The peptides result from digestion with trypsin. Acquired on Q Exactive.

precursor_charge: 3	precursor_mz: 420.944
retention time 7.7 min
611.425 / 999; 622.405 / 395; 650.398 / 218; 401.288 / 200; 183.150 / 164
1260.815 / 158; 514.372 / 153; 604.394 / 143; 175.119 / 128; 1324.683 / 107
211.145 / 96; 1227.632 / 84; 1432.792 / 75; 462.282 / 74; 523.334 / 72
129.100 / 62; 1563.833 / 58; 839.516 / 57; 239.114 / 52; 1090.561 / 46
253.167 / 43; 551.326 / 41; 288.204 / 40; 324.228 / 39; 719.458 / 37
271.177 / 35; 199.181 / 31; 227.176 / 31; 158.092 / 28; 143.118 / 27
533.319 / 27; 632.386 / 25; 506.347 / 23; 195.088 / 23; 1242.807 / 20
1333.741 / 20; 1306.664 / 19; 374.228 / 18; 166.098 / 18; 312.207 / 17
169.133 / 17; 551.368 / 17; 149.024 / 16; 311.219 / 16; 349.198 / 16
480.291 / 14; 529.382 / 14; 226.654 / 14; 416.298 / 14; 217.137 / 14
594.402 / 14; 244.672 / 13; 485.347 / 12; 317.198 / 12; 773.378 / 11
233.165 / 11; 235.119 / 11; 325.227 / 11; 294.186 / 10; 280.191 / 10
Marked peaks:
- 158.09: y1-NH3
- 175.12: y1
- 183.15: int. PI-CO
- 199.18: int. II-CO
- 211.15: int. PI
- 227.18: int. II
- 239.11: b2
- 271.18: y2-NH3
- 288.20: y2
- 324.23: int. PII
- 349.20: b3-H2O
- 374.23: b7 2+
- 401.29: y3
- 462.28: b4-H2O
- 480.29: b4
- 514.37: y4
- 523.33: a5
- 533.32: b5-H2O
- 551.33: b5
- 594.40: y5-NH3
- 611.43: y5
- 622.41: a6
- 632.39: b6-H2O
- 650.40: b6
- 1260.82: precursor
Candidate: HTKLAVPIILR
P(correct): 0.99
Other contenders: none found
Formula: C59H105N17O13 | Bond coverage: 8 of 10 | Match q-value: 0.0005